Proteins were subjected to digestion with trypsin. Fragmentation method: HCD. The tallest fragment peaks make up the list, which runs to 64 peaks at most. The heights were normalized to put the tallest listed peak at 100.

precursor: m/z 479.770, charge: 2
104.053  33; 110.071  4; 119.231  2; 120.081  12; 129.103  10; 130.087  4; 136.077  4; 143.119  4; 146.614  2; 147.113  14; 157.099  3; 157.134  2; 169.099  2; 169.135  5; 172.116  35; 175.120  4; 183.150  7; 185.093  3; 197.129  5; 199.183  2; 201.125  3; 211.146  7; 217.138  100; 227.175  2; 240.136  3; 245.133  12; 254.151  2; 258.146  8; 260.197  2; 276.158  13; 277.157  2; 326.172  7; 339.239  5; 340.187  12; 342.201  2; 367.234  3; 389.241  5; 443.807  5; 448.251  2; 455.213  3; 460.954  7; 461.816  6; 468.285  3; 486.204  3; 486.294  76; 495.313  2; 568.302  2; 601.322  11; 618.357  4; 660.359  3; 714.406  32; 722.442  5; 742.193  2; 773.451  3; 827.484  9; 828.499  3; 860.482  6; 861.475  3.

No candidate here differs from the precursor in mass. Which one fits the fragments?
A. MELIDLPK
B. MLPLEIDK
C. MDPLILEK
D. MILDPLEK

Candidate D.

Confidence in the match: near certain
Explained peaks: y1 (147.113), y2 (276.158), y3 (389.241), y4 (486.294), y5 (601.322), y6 (714.406), y7 (827.484), b2 (245.133), y1-H2O (129.103), y1-NH3 (130.087), y2-H2O (258.146), y4-H2O (468.285), a2 (217.138), internal PL-CO (183.150), internal IL-CO (199.183), internal PL (211.146), internal IL (227.175), internal LDP (326.172), internal PLE (340.187), internal ILD (342.201), internal DPLE (455.213), imm M (104.053)